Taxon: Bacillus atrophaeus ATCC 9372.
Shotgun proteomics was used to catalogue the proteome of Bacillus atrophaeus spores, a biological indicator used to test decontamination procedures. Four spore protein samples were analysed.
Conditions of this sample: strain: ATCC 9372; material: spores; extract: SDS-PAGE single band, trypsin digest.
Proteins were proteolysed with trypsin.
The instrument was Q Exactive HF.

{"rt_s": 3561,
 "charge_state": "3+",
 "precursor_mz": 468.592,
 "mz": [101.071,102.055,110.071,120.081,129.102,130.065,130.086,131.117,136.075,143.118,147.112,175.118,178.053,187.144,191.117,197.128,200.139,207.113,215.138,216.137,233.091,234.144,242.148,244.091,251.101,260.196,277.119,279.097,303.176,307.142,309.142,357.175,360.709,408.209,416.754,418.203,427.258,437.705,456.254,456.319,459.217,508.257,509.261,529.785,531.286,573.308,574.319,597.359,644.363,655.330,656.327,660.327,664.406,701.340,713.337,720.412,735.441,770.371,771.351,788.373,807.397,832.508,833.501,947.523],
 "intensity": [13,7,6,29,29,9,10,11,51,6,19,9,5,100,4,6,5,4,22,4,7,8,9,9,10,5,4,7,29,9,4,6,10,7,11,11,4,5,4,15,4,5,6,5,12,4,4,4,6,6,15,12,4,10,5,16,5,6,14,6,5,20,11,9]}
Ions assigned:
y1: 175.118
y2: 303.176
y3: 418.203
y4: 531.286
y5: 660.327
y6: 807.397
b2: 200.139
y9-H2O^2: 529.785
imm(Q): 101.071
imm(E): 102.055
imm(F): 120.081
Top candidate: AKQVVAFEIDQR (prob. 99%)
PTMs: none
Chemical formula: C62H102N18O19
Calculated mass: 1402.7569 Da
Bond coverage: 7 of 11
Species: Bacillus atrophaeus
Residues whose order the peaks leave open: A1-K2, Q3-A6